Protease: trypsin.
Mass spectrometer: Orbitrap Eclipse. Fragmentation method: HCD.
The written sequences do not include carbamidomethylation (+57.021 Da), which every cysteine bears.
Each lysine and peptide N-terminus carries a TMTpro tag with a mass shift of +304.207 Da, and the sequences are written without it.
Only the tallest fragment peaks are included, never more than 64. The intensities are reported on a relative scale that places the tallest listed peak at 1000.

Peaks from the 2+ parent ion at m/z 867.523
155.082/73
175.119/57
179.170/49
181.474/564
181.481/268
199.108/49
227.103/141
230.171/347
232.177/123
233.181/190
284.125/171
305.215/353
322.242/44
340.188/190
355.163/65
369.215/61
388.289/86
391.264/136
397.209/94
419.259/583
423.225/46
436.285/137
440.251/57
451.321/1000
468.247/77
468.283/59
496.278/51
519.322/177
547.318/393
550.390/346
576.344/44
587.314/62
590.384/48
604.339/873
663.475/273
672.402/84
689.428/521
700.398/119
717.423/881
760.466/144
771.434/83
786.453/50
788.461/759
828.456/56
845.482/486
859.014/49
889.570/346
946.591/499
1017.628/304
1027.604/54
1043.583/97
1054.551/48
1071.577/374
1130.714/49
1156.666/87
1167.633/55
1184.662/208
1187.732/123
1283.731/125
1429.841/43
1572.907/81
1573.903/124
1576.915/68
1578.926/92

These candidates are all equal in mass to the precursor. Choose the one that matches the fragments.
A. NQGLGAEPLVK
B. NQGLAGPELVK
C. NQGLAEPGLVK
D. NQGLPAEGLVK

B

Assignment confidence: 99%
Peak assignments: 155.082 (internal GP) | 199.108 (internal PE-CO) | 227.103 (internal PE) | 284.125 (internal GPE) | 305.215 (cleaved tag) | 340.188 (internal PEL) | 355.163 (internal AGPE) | 391.264 (a1) | 397.209 (internal GPEL) | 419.259 (b1) | 436.285 (y5-H2O++) | 451.321 (y1) | 519.322 (a2) | 547.318 (b2) | 550.390 (y2) | 576.344 (a3) | 587.314 (b3-NH3) | 604.339 (b3) | 663.475 (y3) | 689.428 (a4) | 700.398 (b4-NH3) | 717.423 (b4) | 760.466 (a5) | 771.434 (b5-NH3) | 788.461 (b5) | 828.456 (b6-NH3) | 845.482 (b6) | 859.014 (prec-NH3++) | 889.570 (y5) | 946.591 (y6) | 1017.628 (y7) | 1043.583 (a8) | 1054.551 (b8-NH3) | 1071.577 (b8) | 1130.714 (y8) | 1156.666 (a9) | 1167.633 (b9-NH3) | 1184.662 (b9) | 1187.732 (y9) | 1283.731 (b10)